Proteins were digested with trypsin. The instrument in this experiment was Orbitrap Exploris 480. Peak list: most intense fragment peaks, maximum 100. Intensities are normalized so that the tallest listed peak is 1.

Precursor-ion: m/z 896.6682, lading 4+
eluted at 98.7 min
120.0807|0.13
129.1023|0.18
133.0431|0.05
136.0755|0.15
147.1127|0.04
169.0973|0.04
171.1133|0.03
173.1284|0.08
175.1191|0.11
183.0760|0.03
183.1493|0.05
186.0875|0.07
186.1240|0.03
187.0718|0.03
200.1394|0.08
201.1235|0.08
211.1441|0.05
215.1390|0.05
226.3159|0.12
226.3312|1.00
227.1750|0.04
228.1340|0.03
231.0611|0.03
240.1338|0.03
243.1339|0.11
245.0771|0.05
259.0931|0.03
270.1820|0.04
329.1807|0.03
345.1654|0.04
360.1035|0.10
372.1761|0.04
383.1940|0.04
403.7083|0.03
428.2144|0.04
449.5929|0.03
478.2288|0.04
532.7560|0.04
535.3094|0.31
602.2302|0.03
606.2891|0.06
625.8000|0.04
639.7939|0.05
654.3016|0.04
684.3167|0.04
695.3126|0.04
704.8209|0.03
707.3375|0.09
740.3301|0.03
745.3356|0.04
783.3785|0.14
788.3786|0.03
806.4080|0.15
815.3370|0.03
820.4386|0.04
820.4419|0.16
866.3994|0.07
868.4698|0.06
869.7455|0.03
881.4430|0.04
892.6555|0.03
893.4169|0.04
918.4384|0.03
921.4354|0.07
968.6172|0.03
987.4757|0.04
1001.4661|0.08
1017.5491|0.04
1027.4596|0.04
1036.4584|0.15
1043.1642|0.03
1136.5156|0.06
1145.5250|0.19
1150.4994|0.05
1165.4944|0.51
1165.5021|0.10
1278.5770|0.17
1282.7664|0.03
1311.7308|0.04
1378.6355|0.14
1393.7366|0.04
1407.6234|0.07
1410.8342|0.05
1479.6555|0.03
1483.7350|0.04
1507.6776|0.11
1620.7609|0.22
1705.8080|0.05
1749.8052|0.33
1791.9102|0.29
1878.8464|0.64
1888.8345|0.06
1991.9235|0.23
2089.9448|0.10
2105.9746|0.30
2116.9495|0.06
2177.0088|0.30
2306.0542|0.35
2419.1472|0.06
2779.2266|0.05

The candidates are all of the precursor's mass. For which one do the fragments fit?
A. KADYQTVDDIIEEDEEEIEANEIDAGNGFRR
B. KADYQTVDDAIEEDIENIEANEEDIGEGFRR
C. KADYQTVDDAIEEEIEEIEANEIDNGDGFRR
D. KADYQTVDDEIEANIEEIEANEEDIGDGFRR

Option: D; peptide: KADYQTVDDEIEANIEEIEANEEDIGDGFRR.

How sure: probable, 90%
Fragment ions:
120.0807	immonium F
136.0755	immonium Y
171.1133	internal IG
173.1284	internal TV-CO
175.1191	y1
186.0875	internal AN
187.0718	internal AD
200.1394	b2
201.1235	internal TV
215.1390	internal EI-CO
228.1340	internal NI
231.0611	internal DD
243.1339	internal EI
245.0771	internal DE
259.0931	internal EE
329.1807	internal QTV
345.1654	b6-H2O 2+
360.1035	internal DDE
372.1761	internal EIE
403.7083	b7 2+
428.2144	internal IEAN
478.2288	b4
532.7560	y9 2+
535.3094	y4
606.2891	b5
639.7939	b11 2+
654.3016	y11 2+
695.3126	b12-H2O 2+
707.3375	b6
745.3356	y13-H2O 2+
806.4080	b7
820.4419	y7
866.3994	y15-H2O 2+
918.4384	y8-NH3
921.4354	b8
1036.4584	b9
1165.5021	b10
1278.5770	b11
1378.6355	y12
1407.6234	b12
1507.6776	y13
1620.7609	y14
1749.8052	y15
1878.8464	y16
1991.9235	y17
2105.9746	y18
2177.0088	y19
2306.0542	y20
2419.1472	y21